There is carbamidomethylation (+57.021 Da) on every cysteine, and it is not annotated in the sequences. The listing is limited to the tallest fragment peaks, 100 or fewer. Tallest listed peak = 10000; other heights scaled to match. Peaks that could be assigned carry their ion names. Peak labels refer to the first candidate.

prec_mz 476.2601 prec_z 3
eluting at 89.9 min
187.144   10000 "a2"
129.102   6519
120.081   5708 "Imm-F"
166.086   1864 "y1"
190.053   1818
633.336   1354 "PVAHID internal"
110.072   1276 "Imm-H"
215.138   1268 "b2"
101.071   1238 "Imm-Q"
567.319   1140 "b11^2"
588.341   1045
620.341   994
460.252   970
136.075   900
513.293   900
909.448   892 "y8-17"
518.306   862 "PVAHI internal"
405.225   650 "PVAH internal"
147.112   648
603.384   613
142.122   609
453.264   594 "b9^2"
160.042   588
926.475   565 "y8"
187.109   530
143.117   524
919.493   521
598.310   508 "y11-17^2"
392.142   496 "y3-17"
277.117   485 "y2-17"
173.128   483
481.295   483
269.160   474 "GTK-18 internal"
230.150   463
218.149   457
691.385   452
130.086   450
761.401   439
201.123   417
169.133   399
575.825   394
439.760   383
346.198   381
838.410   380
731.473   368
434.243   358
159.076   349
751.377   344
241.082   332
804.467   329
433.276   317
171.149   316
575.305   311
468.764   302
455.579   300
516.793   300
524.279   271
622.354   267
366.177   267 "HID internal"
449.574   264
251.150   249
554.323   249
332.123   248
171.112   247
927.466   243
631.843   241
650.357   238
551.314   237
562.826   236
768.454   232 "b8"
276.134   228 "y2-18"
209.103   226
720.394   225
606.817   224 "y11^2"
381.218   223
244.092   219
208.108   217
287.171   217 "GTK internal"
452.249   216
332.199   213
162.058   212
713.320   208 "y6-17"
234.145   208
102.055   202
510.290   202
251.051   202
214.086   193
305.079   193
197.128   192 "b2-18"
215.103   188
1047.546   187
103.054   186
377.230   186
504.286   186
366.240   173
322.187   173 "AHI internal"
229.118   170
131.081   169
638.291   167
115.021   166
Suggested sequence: TIGTKPVAHIDQF (high)
Modified residues: none
Monoisotopic mass: 1425.7616 Da
Precursor error: -2.2 ppm
Intensity explained: 47%
Cleavages seen: 6 of 12
Protein: T-complex protein 1 subunit delta (CCT4, P50991)
Residues: 339-351
Species: Homo sapiens
Precursor neutral mass: 1425.758 Da
Residues the ladder does not order: T1-I2, G3-K5, P6-A8, I10-D11

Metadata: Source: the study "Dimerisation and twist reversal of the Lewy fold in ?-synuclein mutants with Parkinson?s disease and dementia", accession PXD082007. Sample: Homo sapiens. The sample: material: brain; extract: sarkosyl-insoluble fraction; method: label-free LC-MS/MS, Q Exactive Plus. Digestion of the proteins employed trypsin. Precursors were fragmented using HCD.